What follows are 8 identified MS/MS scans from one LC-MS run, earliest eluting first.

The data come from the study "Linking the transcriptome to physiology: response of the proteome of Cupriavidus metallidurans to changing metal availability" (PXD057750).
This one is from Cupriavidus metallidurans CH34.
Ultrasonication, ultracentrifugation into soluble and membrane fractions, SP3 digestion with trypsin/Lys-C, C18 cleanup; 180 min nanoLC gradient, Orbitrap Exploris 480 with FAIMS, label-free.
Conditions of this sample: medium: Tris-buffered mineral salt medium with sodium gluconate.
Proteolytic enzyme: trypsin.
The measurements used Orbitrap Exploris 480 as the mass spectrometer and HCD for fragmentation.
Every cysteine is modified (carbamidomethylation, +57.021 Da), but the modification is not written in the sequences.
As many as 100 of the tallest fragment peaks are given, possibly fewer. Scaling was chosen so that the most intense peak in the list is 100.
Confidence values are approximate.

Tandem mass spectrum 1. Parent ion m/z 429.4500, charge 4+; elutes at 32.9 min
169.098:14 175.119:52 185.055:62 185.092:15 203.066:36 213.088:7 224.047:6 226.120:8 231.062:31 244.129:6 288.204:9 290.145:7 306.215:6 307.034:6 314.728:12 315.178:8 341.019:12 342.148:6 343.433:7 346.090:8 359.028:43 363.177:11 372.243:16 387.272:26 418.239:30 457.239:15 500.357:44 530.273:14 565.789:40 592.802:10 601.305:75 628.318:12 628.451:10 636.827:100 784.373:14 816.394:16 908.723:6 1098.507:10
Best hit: N[Deamidated]DDPAAASRPWDKDR (90%)
Formula: C71H107N23O27 | Theoretical neutral mass: 1713.7707 Da | Protein: 3-oxoacyl-[acyl-carrier-protein] synthase 2 (fabF, Q1LKM3) | Precursor neutral mass: 1713.771 Da
Peak identities:
- 175.119: y1
- 290.145: y2
- 418.239: y3
- 816.394: y6
- 530.273: y8^2+
- 565.789: y9^2+
- 601.305: y10^2+
- 636.827: y11^2+
- 457.239: y12^3+
- 231.062: b2
- 346.090: b3
- 592.802: y10-NH3^2+
- 628.318: y11-NH3^2+
- 203.066: a2
- 169.098: PA internal
- 185.092: DP-CO internal
- 213.088: DP internal
- 244.129: DK internal
- 315.178: ASR internal

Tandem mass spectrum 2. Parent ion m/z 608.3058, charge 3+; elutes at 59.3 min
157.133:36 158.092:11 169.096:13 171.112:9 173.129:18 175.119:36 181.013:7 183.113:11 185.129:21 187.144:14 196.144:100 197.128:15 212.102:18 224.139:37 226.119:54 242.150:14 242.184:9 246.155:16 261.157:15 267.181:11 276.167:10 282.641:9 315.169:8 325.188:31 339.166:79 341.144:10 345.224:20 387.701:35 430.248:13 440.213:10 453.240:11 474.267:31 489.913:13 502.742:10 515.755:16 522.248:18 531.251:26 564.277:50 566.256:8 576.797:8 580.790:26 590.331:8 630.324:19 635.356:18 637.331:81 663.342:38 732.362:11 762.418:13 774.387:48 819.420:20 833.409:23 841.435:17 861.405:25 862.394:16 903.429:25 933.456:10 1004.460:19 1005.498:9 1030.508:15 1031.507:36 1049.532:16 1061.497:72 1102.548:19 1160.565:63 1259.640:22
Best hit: QLD[Dehydrated]PQVVGTEHYEVAR (90%)
Formula: C80H123N23O26 | Theoretical neutral mass: 1821.9010 Da | Protein: ATP synthase subunit beta (atpD, Q1LHL0) | Precursor neutral mass: 1821.896 Da
Peak identities:
- 175.119: y1
- 246.155: y2
- 345.224: y3
- 474.267: y4
- 637.331: y5
- 774.387: y6
- 387.701: y6^2+
- 903.429: y7
- 502.742: y8^2+
- 1061.497: y9
- 531.251: y9^2+
- 1160.565: y10
- 580.790: y10^2+
- 1259.640: y11
- 630.324: y11^2+
- 242.150: b2
- 339.166: b3
- 564.277: b5
- 663.342: b6
- 762.418: b7
- 1049.532: b10
- 158.092: y1-NH3
- 522.248: y9-H2O^2+
- 224.139: b2-H2O
- 1031.507: b10-H2O
- 171.112: VA internal
- 226.119: PQ internal
- 325.188: PQV internal

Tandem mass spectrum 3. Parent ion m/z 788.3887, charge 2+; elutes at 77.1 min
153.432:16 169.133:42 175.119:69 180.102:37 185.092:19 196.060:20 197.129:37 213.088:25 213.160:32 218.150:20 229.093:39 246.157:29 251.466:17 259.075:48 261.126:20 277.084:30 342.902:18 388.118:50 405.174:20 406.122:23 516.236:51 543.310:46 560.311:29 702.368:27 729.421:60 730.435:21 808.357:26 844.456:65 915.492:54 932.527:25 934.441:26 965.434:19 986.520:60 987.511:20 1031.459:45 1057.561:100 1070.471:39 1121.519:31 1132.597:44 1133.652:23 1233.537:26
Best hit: EM[Oxidation]EIAAAN[Deamidated]AVAELAR (98%)
Formula: C65H110N18O25S | Theoretical neutral mass: 1574.7610 Da | Protein: Fused malic enzyme oxidoreductase phosphotransacetylase (maeB1, Q1LIV8) | Precursor neutral mass: 1574.763 Da
Peak identities:
- 175.119: y1
- 246.157: y2
- 729.421: y7
- 844.456: y8
- 915.492: y9
- 986.520: y10
- 1057.561: y11
- 277.084: b2
- 406.122: b3
- 213.088: b2-CH4SO
- 259.075: b2-H2O
- 388.118: b3-H2O
- 1070.471: b11-H2O

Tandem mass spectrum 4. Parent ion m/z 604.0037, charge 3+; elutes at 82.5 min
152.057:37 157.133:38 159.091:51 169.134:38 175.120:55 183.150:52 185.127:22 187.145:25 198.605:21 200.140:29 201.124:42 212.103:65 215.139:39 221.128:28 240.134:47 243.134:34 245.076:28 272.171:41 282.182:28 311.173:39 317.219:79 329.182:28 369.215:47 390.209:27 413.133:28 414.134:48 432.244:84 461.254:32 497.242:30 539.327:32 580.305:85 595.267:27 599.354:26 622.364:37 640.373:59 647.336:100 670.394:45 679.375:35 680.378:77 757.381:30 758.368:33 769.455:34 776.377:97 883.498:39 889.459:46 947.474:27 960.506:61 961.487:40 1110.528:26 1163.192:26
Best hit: EKPTLAPIALESQN[Deamidated]GLK (99%)
Formula: C80H136N20O27 | Theoretical neutral mass: 1808.9884 Da | Protein: Peptidyl-prolyl cis-trans isomerase (ppiA, Q1LPF7) | Precursor neutral mass: 1808.989 Da
Peak identities:
- 317.219: y3
- 432.244: y4
- 647.336: y6
- 776.377: y7
- 889.459: y8
- 960.506: y9
- 640.373: b6
- 369.215: b7^2+
- 758.368: y7-H2O
- 240.134: b2-H2O
- 622.364: b6-H2O
- 282.182: LAP internal

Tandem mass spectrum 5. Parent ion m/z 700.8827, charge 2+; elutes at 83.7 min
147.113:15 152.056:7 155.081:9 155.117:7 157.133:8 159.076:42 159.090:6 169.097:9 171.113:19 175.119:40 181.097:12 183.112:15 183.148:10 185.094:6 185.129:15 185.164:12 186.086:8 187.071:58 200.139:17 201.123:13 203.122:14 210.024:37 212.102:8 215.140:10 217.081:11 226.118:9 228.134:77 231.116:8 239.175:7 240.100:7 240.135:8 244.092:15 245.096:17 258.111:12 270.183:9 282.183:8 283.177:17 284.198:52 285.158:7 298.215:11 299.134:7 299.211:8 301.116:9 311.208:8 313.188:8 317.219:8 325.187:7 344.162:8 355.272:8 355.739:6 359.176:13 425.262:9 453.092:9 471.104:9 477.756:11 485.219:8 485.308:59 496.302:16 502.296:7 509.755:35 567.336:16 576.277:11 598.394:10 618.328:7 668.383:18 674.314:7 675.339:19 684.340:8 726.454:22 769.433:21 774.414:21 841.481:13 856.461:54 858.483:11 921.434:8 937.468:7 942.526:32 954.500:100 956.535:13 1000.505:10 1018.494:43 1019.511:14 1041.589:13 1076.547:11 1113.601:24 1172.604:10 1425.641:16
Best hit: AGVMVTDGALPAGIK isolated at M+1 (99%)
Formula: C61H106N16O19S | Theoretical neutral mass: 1398.7541 Da | Protein: Glutamate synthase, 4Fe-4S protein, small subunit (gltD, Q1LI92) | Precursor neutral mass: 1399.751 Da (M+1 peak)
Peak identities:
- 147.113: y1
- 317.219: y3
- 485.308: y5
- 598.394: y6
- 726.454: y8
- 841.481: y9
- 942.526: y10
- 1041.589: y11
- 228.134: b3
- 359.176: b4
- 674.314: b7
- 200.139: a3

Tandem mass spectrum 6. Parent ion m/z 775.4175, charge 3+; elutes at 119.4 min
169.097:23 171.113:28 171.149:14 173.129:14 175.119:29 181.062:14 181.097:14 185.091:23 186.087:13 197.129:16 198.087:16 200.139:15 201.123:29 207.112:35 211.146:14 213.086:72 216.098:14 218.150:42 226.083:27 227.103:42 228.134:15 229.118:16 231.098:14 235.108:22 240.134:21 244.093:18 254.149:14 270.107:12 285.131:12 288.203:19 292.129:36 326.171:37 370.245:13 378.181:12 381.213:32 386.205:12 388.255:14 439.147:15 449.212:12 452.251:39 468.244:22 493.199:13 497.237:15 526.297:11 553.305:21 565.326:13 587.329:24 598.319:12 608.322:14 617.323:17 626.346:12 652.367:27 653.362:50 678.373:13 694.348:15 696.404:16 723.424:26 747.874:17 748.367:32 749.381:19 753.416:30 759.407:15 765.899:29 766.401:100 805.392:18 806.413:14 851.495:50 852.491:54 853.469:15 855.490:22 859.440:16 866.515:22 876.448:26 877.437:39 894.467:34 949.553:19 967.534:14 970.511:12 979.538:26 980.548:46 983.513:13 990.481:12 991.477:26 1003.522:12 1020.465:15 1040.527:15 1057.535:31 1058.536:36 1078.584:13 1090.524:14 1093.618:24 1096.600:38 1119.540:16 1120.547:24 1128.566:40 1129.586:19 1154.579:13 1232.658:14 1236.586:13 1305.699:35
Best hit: LGVGAQGLGLTEVAYQNSLAYAK isolated at M+1 (99%)
Formula: C104H167N27O33 | Theoretical neutral mass: 2322.2220 Da | Protein: 3-methylmercaptopropionyl-CoA dehydrogenase (Rmet_0385, Q1LRF5) | Precursor neutral mass: 2323.231 Da (M+1 peak)
Peak identities:
- 218.150: y2
- 381.213: y3
- 452.251: y4
- 652.367: y6
- 894.467: y8
- 1057.535: y9
- 1128.566: y10
- 171.113: b2
- 526.297: b6
- 696.404: b8
- 866.515: b10
- 1096.600: b12
- 200.139: y2-H2O
- 201.123: y2-NH3
- 749.381: y7-NH3
- 877.437: y8-NH3
- 949.553: b11-H2O
- 1078.584: b12-H2O
- 228.134: VGA internal
- 386.205: NSLA internal
- 1058.536: y9 isotope

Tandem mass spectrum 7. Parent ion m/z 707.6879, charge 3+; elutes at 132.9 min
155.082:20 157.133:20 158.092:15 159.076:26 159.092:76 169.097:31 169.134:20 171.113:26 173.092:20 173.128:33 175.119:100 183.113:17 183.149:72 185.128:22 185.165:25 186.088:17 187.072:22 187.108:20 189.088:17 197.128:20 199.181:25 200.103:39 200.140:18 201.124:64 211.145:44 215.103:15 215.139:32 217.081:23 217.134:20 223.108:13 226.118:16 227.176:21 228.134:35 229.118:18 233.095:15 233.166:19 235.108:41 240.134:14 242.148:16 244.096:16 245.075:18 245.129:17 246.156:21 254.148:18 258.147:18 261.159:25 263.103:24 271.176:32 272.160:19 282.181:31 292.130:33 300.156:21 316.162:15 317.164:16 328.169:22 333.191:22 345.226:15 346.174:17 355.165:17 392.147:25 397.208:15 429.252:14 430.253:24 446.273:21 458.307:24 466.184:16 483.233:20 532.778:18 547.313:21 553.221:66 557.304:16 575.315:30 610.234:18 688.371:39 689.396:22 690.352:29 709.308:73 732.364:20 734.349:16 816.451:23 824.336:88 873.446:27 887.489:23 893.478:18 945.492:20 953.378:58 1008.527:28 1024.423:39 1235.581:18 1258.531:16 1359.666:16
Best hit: AGAVYQLLAPLAEN[Deamidated]GVSMCR (98%)
Formula: C91H149N25O29S2 | Theoretical neutral mass: 2120.0394 Da | Protein: Bifunctional chorismate mutase/prephenate dehydratase (pheA, Q1LQH4) | Precursor neutral mass: 2120.042 Da
Peak identities:
- 175.119: y1
- 466.184: y3
- 553.221: y4
- 709.308: y6
- 355.165: y6^2+
- 824.336: y7
- 953.378: y8
- 1024.423: y9
- 200.103: b3
- 816.451: b8
- 887.489: b9
- 158.092: y1-NH3
- 228.134: GAV internal
- 282.181: LAP internal

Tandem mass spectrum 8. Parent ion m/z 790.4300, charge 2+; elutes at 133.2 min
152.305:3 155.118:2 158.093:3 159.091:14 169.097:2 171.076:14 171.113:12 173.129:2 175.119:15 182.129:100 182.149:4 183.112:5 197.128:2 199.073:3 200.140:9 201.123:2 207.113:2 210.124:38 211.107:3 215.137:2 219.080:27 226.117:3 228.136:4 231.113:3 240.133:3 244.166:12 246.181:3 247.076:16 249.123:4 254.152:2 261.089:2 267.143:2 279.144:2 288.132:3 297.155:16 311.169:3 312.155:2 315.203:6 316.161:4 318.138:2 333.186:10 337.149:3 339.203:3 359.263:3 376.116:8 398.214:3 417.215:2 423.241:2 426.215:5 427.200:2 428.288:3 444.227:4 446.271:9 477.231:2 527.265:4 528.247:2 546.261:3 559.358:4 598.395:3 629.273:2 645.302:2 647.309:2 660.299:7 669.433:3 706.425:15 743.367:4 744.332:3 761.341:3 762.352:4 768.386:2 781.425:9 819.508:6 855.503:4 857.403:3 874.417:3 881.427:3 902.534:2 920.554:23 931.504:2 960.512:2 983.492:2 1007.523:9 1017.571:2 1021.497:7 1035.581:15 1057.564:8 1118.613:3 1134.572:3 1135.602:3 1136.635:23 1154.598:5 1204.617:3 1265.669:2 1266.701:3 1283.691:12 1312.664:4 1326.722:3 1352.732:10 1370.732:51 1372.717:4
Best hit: QVS[Dehydrated]FTDTIFIIGTR (85%)
Formula: C73H114N18O21 | Theoretical neutral mass: 1578.8406 Da | Protein: Glutamate and aspartate transporter subunit periplasmic-binding component of ABC superfamily (gltI, Q1LRE1) | Precursor neutral mass: 1578.845 Da
Peak identities:
- 175.119: y1
- 333.186: y3
- 446.271: y4
- 559.358: y5
- 706.425: y6
- 819.508: y7
- 920.554: y8
- 1035.581: y9
- 1136.635: y10
- 1283.691: y11
- 1352.732: y12
- 228.136: b2
- 297.155: b3
- 444.227: b4
- 660.299: b6
- 761.341: b7
- 874.417: b8
- 1021.497: b9
- 1134.572: b10
- 158.093: y1-NH3
- 316.161: y3-NH3
- 902.534: y8-H2O
- 1017.571: y9-H2O
- 1118.613: y10-H2O
- 1265.669: y11-H2O
- 210.124: b2-H2O
- 211.107: b2-NH3
- 279.144: b3-H2O
- 426.215: b4-H2O
- 427.200: b4-NH3
- 527.265: b5-H2O
- 528.247: b5-NH3
- 744.332: b7-NH3
- 857.403: b8-NH3
- 200.140: a2
- 781.425: parent-H2O^2+
- 169.097: VS[Dehydrated] internal
- 171.113: IG internal
- 197.128: TI-H2O internal
- 215.137: TI internal
- 231.113: FT-H2O internal
- 249.123: FT internal
- 417.215: VS[Dehydrated]FT internal
- 477.231: DTIF internal